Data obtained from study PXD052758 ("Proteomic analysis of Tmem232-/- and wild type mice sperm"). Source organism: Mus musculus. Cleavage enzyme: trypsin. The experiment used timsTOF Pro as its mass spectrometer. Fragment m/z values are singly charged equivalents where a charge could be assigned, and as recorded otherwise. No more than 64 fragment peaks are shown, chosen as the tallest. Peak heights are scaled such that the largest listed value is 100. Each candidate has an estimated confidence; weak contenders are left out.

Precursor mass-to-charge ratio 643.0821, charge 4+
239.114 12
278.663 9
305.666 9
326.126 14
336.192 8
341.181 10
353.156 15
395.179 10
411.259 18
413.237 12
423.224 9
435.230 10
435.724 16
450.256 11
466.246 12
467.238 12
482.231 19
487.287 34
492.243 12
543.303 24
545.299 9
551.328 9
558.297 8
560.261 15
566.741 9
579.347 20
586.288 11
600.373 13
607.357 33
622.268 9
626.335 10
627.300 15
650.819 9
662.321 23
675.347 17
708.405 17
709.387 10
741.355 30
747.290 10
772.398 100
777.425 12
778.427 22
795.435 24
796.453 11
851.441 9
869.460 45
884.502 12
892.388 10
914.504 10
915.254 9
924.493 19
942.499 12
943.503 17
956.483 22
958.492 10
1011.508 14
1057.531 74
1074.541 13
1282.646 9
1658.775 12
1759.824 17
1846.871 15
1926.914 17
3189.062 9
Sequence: LLSHGVTSFC[Carbamidomethyl]PTLVTSPPEVYHK
Estimated probability: 90%
Formula: C117H181N29O34S
Calculated mass: 2568.3046 Da
Mass error: -2.1 ppm
Share of listed intensity explained: 43%
Bond coverage: 10 of 22
Protein: N-acetylglucosamine-6-phosphate deacetylase (Amdhd2, Q8JZV7)
Organism: Mus musculus
Stretches of unproven order: L1-V6, C10-T12, L13-V14, E19-K23
Peak labels: y5 at 675.347, y6 at 772.398, y7 at 869.460, y7(2+) at 435.230, y8 at 956.483, y9 at 1057.531, b6 at 607.357, b7 at 708.405, b8 at 795.435, b9 at 942.499, b12(2+) at 650.819, y7-H2O at 851.441, y11-H2O(2+) at 626.335, b8-H2O at 777.425, b9-H2O at 924.493, a9 at 914.504, internal PTLV at 411.259, internal PPEV at 423.224, internal PPEVY at 586.288